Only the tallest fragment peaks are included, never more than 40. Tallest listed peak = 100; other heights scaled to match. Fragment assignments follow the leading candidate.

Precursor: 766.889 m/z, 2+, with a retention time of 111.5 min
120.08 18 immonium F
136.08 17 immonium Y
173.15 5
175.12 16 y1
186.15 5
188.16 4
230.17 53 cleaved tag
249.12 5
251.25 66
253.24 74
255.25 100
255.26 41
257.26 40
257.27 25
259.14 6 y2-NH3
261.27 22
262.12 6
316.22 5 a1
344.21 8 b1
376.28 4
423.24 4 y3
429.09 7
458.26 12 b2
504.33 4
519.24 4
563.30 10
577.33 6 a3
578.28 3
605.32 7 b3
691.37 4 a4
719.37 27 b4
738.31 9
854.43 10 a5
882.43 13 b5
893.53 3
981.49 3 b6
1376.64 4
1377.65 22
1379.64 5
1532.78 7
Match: (+229.16)-NNFNYVEFTR
Estimated confidence: secure, 99%
Close rivals: -
Modified residues: a TMT 6/10/11-plex tag on the N-terminus; Monoisotopic mass: 1531.7622 Da; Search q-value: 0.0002; Protein: Myosin, light chain 12, genome duplicate 1 (A0A3Q2FPY4); Position in protein: 152-161; Protein's organism: Cyprinodon variegatus; Observed mass: 1531.763 Da

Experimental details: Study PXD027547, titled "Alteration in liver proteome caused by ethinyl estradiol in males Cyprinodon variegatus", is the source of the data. Sampled organism(s): Cyprinodon variegatus. Conditions of this sample: run type: fraction series; material: liver; sex: male; TMT mix: 5 ethinyl estradiol 100 ng/L pools and 5 solvent control (DMSO) pools; time: 7 days exposure. Peptides were generated by digestion with trypsin. The experiment used LTQ Orbitrap Elite as its mass spectrometer.